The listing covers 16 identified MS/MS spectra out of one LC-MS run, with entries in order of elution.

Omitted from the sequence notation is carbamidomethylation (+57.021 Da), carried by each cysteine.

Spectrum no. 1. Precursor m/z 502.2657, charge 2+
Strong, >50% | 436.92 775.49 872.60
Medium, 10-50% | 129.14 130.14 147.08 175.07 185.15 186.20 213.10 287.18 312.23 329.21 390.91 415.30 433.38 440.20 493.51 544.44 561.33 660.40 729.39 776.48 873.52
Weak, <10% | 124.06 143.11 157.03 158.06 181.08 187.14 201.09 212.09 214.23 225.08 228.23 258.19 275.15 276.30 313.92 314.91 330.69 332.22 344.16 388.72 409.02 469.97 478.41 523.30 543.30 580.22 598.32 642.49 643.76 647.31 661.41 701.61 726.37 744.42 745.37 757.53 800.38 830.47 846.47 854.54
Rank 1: MPDVQTGKK [99%]
Chemical formula: C42H74N12O14S
Fragment annotation:
129.14	y1-H2O
147.08	y1
201.09	a2
258.19	y2-NH3
275.15	y2
330.69	y6++
332.22	y3
344.16	b3
415.30	y4-H2O or a4
433.38	y4
436.92	y8++
493.51	parent-H2O++
561.33	y5
642.49	y6-H2O
660.40	y6
661.41	y6 M+1
729.39	b7
757.53	y7-H2O
775.49	y7
776.48	y7 M+1
854.54	y8-H2O
872.60	y8
873.52	y8 M+1

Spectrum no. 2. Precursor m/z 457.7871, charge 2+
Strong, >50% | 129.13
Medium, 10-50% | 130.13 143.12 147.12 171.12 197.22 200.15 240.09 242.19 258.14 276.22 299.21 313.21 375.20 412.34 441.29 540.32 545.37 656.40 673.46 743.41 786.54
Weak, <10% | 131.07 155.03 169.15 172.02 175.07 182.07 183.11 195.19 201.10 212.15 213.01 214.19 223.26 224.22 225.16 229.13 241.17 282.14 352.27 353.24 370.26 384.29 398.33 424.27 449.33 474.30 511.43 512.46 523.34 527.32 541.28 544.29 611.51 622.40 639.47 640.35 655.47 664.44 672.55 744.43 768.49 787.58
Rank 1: KLQAVVEK [99%]
Chemical formula: C41H75N11O12
Fragment annotation:
129.13	y1-H2O
147.12	y1
224.22	b2-H2O
225.16	b2-NH3
242.19	b2
258.14	y2-H2O
276.22	y2
352.27	b3-H2O
353.24	b3-NH3
370.26	b3
375.20	y3
424.27	b4-NH3
441.29	b4
474.30	y4
523.34	b5-NH3
527.32	y5-H2O
540.32	b5
541.28	b5 M+1
545.37	y5
622.40	b6-NH3
639.47	b6
640.35	b6 M+1
655.47	y6-H2O
656.40	y6-NH3
673.46	y6
786.54	y7
787.58	y7 M+1

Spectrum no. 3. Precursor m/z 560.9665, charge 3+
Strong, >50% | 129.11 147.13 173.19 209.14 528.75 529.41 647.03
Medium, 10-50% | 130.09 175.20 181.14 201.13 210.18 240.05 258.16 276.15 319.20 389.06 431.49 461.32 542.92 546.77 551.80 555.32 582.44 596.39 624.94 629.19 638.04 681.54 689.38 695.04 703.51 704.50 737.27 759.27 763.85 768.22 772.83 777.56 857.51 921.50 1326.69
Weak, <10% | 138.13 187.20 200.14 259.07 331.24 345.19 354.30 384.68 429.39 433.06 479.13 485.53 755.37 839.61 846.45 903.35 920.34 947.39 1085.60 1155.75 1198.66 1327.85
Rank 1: HAQKNERPMVTLEK [99%]
Chemical formula: C71H121N23O22S
Fragment annotation:
129.11	y1-H2O
147.13	y1
181.14	a2
209.14	b2
258.16	y2-H2O
276.15	y2
319.20	b3-H2O
389.06	y3
433.06	b7++
542.92	y9-H2O++
546.77	b9++
551.80	y9++
555.32	parent-H2O+++
596.39	b10++
638.04	b11-H2O++
647.03	b11++
703.51	b12++
737.27	y12++
768.22	b13++
772.83	y13++
846.45	b7-H2O
1085.60	y9-NH3
1198.66	y10-H2O
1326.69	y11-H2O
1327.85	y11-H2O M+1

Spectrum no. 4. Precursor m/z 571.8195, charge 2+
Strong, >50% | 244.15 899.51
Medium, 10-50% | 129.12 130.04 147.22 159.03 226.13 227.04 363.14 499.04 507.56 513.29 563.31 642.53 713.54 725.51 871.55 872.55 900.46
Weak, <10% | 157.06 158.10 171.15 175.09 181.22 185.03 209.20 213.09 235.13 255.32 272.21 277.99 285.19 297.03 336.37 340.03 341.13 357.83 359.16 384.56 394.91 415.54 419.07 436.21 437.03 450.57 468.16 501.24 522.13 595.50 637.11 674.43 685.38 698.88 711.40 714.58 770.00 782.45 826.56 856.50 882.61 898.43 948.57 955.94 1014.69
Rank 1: KRVEEAWPK [99%]
Chemical formula: C52H83N15O14
Fragment annotation:
129.12	y1-H2O
147.22	y1
159.03	W immonium
226.13	y2-H2O
244.15	y2
285.19	b2
499.04	b8++ or y8-H2O++
501.24	y4
513.29	b4
642.53	b5
713.54	b6
714.58	b6 M+1
871.55	a7
882.61	b7-NH3
899.51	b7
900.46	b7 M+1
1014.69	y8

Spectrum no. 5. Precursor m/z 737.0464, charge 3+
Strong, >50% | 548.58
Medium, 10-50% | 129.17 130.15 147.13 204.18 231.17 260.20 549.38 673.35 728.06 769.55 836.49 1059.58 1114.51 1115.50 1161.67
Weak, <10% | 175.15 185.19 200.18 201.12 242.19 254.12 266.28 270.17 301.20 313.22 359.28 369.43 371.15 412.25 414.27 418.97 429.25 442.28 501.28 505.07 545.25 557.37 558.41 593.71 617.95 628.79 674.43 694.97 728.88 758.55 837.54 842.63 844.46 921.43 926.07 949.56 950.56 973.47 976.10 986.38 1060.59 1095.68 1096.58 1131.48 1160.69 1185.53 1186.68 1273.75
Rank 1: KHYEDPSAADPRPSAVEVIK [90%]
Chemical formula: C97H153N27O32
Fragment annotation:
129.17	y1-H2O
147.13	y1
242.19	y2-H2O
260.20	y2
266.28	b2
359.28	y3
412.25	b3-NH3
429.25	b3
548.58	y10++
673.35	b5
674.43	b5 M+1
842.63	y8
926.07	b17++
1095.68	y10
1114.51	b10
1115.50	b10 M+1

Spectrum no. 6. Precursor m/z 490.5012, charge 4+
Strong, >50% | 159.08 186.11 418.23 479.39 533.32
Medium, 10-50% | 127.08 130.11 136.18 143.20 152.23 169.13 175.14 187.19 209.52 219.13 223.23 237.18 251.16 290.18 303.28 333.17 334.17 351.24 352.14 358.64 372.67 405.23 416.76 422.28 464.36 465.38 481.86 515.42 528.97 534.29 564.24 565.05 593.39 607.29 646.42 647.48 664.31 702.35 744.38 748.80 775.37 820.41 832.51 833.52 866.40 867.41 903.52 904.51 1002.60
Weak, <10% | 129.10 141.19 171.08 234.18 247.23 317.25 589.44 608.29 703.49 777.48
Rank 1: NVHIGPSDHVAWLDDRK [99%]
Chemical formula: C86H131N27O26
Fragment annotation:
130.11	y1-NH3
152.23	y2++
159.08	W immonium
186.11	a2
303.28	y2
351.24	b3
416.76	y6++
418.23	y3
464.36	b4
479.39	b9++
528.97	b10++
533.32	y4
534.29	y4 M+1
564.24	b11++
646.42	y5
647.48	y5 M+1
820.41	b8
832.51	y6
833.52	y6 M+1
903.52	y7
904.51	y7 M+1
1002.60	y8

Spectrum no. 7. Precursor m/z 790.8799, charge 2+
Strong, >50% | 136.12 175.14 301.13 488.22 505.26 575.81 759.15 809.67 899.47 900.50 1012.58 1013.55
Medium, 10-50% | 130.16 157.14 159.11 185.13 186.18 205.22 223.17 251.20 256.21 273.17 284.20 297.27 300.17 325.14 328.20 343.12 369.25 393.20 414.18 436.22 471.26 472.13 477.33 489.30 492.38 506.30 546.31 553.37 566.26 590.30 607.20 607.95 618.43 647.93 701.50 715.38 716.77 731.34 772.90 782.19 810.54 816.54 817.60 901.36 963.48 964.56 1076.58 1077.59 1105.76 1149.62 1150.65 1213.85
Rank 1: GFYHLM[Oxidation]TNLPSER [99%]
Chemical formula: C70H105N19O21S
Fragment annotation:
136.12	Y immonium
157.14	y1-H2O
175.14	y1
205.22	b2
471.26	y4-NH3
488.22	y4
489.30	y4 M+1
505.26	b4
590.30	a5
618.43	b5
715.38	y6
782.19	parent-H2O++
816.54	y7
817.60	y7 M+1
963.48	y8
964.56	y8 M+1
1076.58	y9
1077.59	y9 M+1

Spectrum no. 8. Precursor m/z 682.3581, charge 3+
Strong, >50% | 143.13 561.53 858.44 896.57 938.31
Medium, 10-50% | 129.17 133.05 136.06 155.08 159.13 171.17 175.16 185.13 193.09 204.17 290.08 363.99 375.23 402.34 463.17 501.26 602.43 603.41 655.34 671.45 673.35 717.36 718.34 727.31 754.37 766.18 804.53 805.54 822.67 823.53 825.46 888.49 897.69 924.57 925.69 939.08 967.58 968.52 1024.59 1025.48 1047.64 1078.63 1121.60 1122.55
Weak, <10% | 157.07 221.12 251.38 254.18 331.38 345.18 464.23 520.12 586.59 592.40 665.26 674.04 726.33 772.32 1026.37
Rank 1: GICALRPGVPGYSDNITVR [99%]
Chemical formula: C88H145N27O27S
Fragment annotation:
136.06	Y immonium
143.13	a2
171.17	b2
175.16	y1
375.23	y3
402.34	b4
561.53	y10++
602.43	y5
603.41	y5 M+1
671.45	b6
717.36	y6
766.18	y14++
804.53	y7
805.54	y7 M+1
822.67	y15++
825.46	b8
858.44	y16++
924.57	b9
925.69	b9 M+1
938.31	y17++
967.58	y8
968.52	y8 M+1
1024.59	y9
1025.48	y9 M+1
1078.63	b11
1121.60	y10
1122.55	y10 M+1

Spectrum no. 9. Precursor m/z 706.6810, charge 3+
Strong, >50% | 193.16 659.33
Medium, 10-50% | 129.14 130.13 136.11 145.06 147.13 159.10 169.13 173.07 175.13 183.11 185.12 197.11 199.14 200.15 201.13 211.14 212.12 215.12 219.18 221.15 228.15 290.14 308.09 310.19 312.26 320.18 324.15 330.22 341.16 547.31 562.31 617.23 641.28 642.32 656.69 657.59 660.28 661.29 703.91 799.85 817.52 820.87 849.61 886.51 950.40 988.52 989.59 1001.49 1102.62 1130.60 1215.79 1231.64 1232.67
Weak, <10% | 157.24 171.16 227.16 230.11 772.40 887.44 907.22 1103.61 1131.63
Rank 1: TAM[Oxidation]VQNLLTEDNLPSYHR [99%]
Chemical formula: C90H144N26O31S
Fragment annotation:
136.11	Y immonium
145.06	a2
173.07	b2
175.13	y1
312.26	y2
320.18	b3
330.22	y5++
547.31	b5
562.31	y4
641.28	y5-H2O
642.32	y5-NH3
659.33	y5
660.28	y5 M+1
772.40	y6
886.51	y7
988.52	b9
1001.49	y8
1130.60	y9
1131.63	y9 M+1
1231.64	y10

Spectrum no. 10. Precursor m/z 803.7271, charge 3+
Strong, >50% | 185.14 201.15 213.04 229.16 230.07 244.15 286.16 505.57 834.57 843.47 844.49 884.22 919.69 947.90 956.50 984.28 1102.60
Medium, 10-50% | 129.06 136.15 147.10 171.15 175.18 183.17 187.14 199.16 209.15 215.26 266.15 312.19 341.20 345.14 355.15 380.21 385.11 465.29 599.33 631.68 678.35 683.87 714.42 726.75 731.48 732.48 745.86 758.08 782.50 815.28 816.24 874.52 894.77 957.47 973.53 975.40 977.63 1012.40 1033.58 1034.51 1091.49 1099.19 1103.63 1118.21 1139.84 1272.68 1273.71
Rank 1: LDGTETYDIEGIEELNSGKTPK [99%]
Chemical formula: C103H165N25O41
Fragment annotation:
136.15	Y immonium
147.10	y1
201.15	a2
229.16	b2
244.15	y2
286.16	b3
345.14	y3
731.48	y7
758.08	y14++
815.28	y15++
844.49	y8
947.90	y17++
973.53	y9
1012.40	y18++
1091.49	y20++
1102.60	y10
1103.63	y10 M+1
1272.68	y12
1273.71	y12 M+1

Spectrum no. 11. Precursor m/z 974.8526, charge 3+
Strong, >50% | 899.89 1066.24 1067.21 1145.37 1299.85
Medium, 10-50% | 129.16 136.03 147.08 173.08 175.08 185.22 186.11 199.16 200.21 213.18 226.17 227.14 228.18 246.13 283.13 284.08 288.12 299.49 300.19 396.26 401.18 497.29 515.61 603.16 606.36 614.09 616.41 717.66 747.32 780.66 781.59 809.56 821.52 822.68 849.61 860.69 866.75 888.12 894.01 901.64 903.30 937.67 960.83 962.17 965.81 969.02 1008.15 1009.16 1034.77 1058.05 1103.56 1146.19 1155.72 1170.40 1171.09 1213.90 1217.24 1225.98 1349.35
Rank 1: LIVGGGHGTPLGAAGGDREASIDYLASIVR [90%]
Chemical formula: C127H208N38O41
Fragment annotation:
136.03	Y immonium
175.08	y1
199.16	a2
227.14	b2
497.29	b6
606.36	a7
809.56	y24+++
821.52	y7
849.61	b19-H2O++
866.75	y27+++
888.12	y17-H2O++
894.01	b20++
899.89	y28+++
937.67	b21++
960.83	y19++
969.02	parent-H2O+++
1066.24	y21++
1145.37	y23++
1213.90	y24++

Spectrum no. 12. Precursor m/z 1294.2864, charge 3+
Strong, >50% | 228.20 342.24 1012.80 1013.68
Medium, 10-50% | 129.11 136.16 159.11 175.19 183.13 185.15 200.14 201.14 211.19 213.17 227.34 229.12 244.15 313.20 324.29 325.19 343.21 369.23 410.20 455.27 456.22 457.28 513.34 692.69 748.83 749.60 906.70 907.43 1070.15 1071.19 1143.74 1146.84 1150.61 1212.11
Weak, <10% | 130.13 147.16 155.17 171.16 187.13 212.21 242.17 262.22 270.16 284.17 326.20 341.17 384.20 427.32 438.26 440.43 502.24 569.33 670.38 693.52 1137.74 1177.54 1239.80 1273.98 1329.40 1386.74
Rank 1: NLNLPDGADVTDM[Oxidation]EQIDPDSVELPGWYRPNPGLAR [90%]
Chemical formula: C168H258N46O58S
Fragment annotation:
136.16	Y immonium
159.11	W immonium
175.19	y1
200.14	a2
211.19	b2-NH3
228.20	b2 or y2-H2O
324.29	b3-H2O
325.19	b3-NH3
342.24	b3
427.32	a4
438.26	b4-NH3
455.27	b4
513.34	y5
692.69	y12++
906.70	y16++
1012.80	y18++
1070.15	y19++ or b20-H2O++

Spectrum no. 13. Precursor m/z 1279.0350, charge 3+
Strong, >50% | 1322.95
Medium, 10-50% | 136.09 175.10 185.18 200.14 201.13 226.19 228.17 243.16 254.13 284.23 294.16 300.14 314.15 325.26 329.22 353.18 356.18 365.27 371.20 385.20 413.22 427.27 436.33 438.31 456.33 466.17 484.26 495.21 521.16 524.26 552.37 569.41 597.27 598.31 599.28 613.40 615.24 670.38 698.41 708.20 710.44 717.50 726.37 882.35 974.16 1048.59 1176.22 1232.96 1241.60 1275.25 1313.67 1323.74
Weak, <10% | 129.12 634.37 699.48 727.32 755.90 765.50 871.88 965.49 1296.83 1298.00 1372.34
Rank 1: LAELGIELPGVVPPVAAYVPAVHTGNHVYTSGQLPIR [90%]
Chemical formula: C177H280N46O49
Fragment annotation:
136.09	Y immonium
175.10	y1
185.18	b2
314.15	b3
385.20	y3
427.27	b4
436.33	y8++
466.17	b5-H2O
484.26	b5
597.27	b6
698.41	a7
726.37	b7
727.32	b7 M+1
882.35	y25+++
974.16	y18++
1176.22	y22++
1241.60	y36+++
1322.95	y25++
1372.34	y26++

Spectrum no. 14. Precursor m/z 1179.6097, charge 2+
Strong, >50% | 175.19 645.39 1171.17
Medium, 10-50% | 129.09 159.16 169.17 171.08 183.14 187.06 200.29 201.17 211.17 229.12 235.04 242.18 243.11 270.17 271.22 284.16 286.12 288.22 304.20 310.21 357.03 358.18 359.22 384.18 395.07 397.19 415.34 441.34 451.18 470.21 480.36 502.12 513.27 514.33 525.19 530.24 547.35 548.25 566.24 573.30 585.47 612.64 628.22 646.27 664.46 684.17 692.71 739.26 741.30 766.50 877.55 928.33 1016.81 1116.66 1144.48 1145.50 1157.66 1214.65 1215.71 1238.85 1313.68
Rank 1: MRIEDLISSVPTGLWIGGEER [90%]
Chemical formula: C103H168N28O33S
Fragment annotation:
159.16	W immonium
175.19	y1
270.17	b2-H2O
271.22	b2-NH3
288.22	b2
304.20	y2
384.18	b3-NH3
513.27	b4-NH3
530.24	b4 or y5-NH3
547.35	y5
645.39	b5
646.27	b5 M+1
1116.66	a10
1214.65	y11
1215.71	y11 M+1
1313.68	y12

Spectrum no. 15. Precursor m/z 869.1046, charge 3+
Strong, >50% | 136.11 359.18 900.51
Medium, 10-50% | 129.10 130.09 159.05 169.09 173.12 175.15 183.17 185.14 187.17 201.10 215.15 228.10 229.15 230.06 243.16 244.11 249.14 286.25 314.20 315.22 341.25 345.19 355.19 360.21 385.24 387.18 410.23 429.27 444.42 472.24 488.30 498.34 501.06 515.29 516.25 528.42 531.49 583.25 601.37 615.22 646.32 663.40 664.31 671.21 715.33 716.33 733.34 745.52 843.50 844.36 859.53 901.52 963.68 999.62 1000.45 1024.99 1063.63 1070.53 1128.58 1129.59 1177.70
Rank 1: TLAVTDLDPYINLLSDQSDADGLR [90%]; or TVWQVVSDGLDYIEVGQNEIPSR with an M+1 precursor [5%]
Chemical formula: C112H181N29O42
Fragment annotation (best match):
136.11	Y immonium
173.12	y3++
175.15	y1
187.17	a2
215.15	b2
286.25	b3
345.19	y3
385.24	b4
601.37	b6
646.32	y6
715.33	y7-H2O or b13++
716.33	y7-NH3
733.34	y7
844.36	y8-NH3
1063.63	y10

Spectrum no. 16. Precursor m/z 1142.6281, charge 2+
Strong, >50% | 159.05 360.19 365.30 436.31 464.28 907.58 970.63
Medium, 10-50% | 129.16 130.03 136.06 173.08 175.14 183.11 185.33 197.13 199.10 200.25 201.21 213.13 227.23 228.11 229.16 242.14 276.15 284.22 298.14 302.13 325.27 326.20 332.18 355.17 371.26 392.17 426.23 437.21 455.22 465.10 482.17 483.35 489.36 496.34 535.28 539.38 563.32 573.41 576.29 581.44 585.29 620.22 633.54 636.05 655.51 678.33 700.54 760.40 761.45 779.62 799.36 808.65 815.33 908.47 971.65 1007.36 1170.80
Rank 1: EPVGVVGAVVAWNVPFFLAANK [90%]
Chemical formula: C110H166N26O27
Fragment annotation:
129.16	y1-H2O
159.05	W immonium
199.10	a2
227.23	b2
298.14	a3
326.20	b3
332.18	y3
355.17	a4
365.30	b4-H2O
464.28	b5-H2O
482.17	b5
563.32	b6-H2O
581.44	b6
808.65	b9
907.58	y8 or b10

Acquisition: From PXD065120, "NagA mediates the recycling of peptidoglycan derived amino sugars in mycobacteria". The sample derives from Mycolicibacterium smegmatis. Whole-cell proteomics of Mycobacterium smegmatis wild type and a nagA deletion mutant grown in 7H9 medium to mid-exponential phase. The study asks how loss of the GlcNAc-6-P deacetylase NagA changes cell wall related protein abundance. Recorded for this sample: material: whole cells; medium: Middlebrook 7H9; time: mid-exponential phase (OD600 0.8); genotype: wild type. For digestion, trypsin was used. Source instrument: Orbitrap Fusion. Fragment masses are of low resolution, good to about 0.5 m/z.